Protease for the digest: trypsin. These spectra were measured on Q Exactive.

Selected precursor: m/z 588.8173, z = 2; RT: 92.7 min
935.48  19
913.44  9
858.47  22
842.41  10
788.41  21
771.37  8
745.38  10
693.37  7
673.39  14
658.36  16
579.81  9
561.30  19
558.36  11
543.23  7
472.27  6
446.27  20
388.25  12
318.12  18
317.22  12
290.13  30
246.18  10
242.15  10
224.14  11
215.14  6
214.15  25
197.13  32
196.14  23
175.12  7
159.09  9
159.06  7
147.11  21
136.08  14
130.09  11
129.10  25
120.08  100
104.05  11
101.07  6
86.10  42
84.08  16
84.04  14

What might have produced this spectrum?
QLFDDGLAAVK (prob. 99%)

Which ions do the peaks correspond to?
Imm-Q-NH3	84.04
Imm-K-NH3	84.08
Imm-L/I	86.10
a1	101.07
Imm-F	120.08
y1-H2O	129.10
y1-NH3	130.09
y1	147.11
a2	214.15
b2-H2O	224.14
b2	242.15
y2	246.18
y3	317.22
y4	388.25
y6	558.36
parent-H2O^2+	579.81
y7	673.39
b7-H2O	771.37
y8	788.41
b8-H2O	842.41
b9-H2O	913.44
y9	935.48

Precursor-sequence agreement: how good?
Referenced to the computed m/z of 588.8166, the error is +1.2 ppm.